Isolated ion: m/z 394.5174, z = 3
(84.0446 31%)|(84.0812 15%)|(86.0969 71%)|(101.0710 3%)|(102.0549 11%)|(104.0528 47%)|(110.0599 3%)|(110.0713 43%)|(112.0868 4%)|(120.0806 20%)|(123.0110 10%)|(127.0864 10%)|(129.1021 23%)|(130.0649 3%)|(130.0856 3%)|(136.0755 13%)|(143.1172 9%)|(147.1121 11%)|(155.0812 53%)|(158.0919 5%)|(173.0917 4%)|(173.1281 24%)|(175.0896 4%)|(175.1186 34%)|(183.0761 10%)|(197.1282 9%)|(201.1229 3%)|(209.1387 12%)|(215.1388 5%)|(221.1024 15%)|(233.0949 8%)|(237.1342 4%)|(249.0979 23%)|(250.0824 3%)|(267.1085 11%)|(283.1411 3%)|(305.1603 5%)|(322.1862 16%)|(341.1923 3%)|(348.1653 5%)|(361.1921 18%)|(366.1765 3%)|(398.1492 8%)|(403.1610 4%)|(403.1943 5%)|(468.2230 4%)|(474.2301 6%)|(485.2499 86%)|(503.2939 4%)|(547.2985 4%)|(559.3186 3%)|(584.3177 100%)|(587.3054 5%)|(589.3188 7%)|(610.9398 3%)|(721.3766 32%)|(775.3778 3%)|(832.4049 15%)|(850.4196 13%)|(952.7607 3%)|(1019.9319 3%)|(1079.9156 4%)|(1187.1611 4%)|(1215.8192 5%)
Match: EAMEHVYFR
Est. probability: 99%
Modified residues: none
Calculated mass: 1180.5335 Da
Precursor mass error: -2.7 ppm
Explained intensity: 62%
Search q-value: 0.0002
Protein's organism: Schistosoma mansoni
Neutral mass: 1180.530 Da
Residues whose order the peaks leave open: E1-M3
What each peak is: imm. E-H2O (84.0446); a1 (102.0549); imm. M (104.0528); imm. H (110.0713); imm. R-NH3 (112.0868); imm. F (120.0806); imm. Y (136.0755); y1-NH3 (158.0919); a2 (173.0917); y1 (175.1186); b2-H2O (183.0761); int. HV-CO (209.1387); int. HV (237.1342); int. EH-H2O (249.0979); int. EH (267.1085); y2-NH3 (305.1603); y2 (322.1862); int. EHV-H2O (348.1653); y5++ (361.1921); int. EHV (366.1765); int. MEH (398.1492); y3-NH3 (468.2230); y3 (485.2499); y4 (584.3177); y5 (721.3766); y6-H2O (832.4049); y6 (850.4196)

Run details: Species sampled: Schistosoma mansoni. Recorded for this sample: material: esophageal fragment of adult worm; time: adult, 45 days after mouse infection. The protein sample was treated with trypsin for digestion. What were the spectra measured on? Q Exactive HF.